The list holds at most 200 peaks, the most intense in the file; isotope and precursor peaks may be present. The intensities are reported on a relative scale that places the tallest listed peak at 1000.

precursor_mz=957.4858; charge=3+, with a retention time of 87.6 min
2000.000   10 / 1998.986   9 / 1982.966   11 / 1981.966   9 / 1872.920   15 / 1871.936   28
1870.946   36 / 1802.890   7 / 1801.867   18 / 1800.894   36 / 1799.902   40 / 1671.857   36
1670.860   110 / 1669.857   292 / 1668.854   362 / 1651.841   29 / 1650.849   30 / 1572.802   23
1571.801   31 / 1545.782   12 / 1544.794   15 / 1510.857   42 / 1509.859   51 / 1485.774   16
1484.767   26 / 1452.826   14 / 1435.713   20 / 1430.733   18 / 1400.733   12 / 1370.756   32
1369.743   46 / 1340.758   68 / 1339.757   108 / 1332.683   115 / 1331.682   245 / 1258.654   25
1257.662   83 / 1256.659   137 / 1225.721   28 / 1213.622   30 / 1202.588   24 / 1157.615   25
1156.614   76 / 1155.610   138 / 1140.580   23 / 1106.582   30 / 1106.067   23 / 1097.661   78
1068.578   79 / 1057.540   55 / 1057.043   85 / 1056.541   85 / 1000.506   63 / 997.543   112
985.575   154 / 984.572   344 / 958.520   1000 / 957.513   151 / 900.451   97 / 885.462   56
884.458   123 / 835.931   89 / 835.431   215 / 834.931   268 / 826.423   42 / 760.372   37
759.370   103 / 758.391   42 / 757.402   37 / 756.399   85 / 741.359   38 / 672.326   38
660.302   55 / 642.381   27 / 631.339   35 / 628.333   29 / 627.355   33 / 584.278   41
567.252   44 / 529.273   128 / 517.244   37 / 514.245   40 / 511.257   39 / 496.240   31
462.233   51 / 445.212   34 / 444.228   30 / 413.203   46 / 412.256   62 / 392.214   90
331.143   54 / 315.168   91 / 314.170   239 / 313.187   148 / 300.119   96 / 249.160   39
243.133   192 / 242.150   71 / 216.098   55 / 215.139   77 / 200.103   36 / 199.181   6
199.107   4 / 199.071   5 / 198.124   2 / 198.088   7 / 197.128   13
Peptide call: LEAMSQVIQAMPSDLTSAIQNIHSASK
Estimated confidence: firm, 99%
Alternatives: n/a
Modifications: none
Elemental formula: C121H204N34O42S2
Monoisotopic mass: 2869.4314 Da
Error: +1.5 ppm
Explained intensity: 62%
Bond coverage: 20 of 26
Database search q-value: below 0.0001
Measured neutral mass: 2869.436 Da
Residues the ladder does not order: L1-E2, S5-Q6, N21-I22, S24-K27
Labelled peaks: [(198.088, "int. SQ-H2O"), (200.103, "int. QA"), (215.139, "a(2)"), (216.098, "int. SQ"), (242.150, "int. IQ"), (243.133, "b(2)"), (300.119, "int. PSD"), (313.187, "int. IQA"), (314.170, "b(3)"), (315.168, "int. SQV"), (331.143, "int. QAM"), (392.214, "y(4)"), (412.256, "int. VIQA"), (413.203, "int. PSDL"), (444.228, "int. IQAM"), (445.212, "b(4)"), (511.257, "y(5)-H2O"), (529.273, "y(5)"), (660.302, "b(6)"), (741.359, "b(7)-H2O"), (756.399, "y(7)"), (757.402, "y(7) M+1"), (759.370, "b(7)"), (760.372, "b(7) M+1"), (826.423, "y(16)-NH3²⁺"), (834.931, "y(16)²⁺"), (835.431, "y(16)²⁺ M+1"), (835.931, "y(16)²⁺ M+2"), (884.458, "y(8)"), (885.462, "y(8) M+1"), (900.451, "y(17)²⁺"), (997.543, "y(9)"), (1000.506, "b(9)"), (1056.541, "y(20)²⁺"), (1057.043, "y(20)²⁺ M+1"), (1057.540, "y(20)²⁺ M+2"), (1068.578, "y(10)"), (1106.067, "y(21)²⁺"), (1155.610, "y(11)"), (1156.614, "y(11) M+1"), (1157.615, "y(11) M+2"), (1202.588, "b(11)"), (1213.622, "y(23)²⁺"), (1256.659, "y(12)"), (1257.662, "y(12) M+1"), (1369.743, "y(13)"), (1370.756, "y(13) M+1"), (1435.713, "prec²⁺"), (1484.767, "y(14)"), (1485.774, "y(14) M+1"), (1571.801, "y(15)"), (1572.802, "y(15) M+1"), (1650.849, "y(16)-H2O"), (1651.841, "y(16)-H2O M+1"), (1668.854, "y(16)"), (1669.857, "y(16) M+1"), (1670.860, "y(16) M+2"), (1671.857, "y(16) M+3"), (1799.902, "y(17)"), (1800.894, "y(17) M+1"), (1870.946, "y(18)"), (1871.936, "y(18) M+1"), (1981.966, "y(19)-NH3"), (1982.966, "y(19)-NH3 M+1"), (1998.986, "y(19)"), (2000.000, "y(19) M+1")]

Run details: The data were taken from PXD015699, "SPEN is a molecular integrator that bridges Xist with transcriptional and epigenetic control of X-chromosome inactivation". The sample material stems from Mus musculus. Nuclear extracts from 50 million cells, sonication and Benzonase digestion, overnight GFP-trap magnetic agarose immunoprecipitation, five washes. Conditions of this sample: material: nuclear extract; extract: GFP-trap immunoprecipitate. Enzymatic digestion was performed using trypsin. Mass spectrometer: Q Exactive HF-X. Fragmentation method: HCD.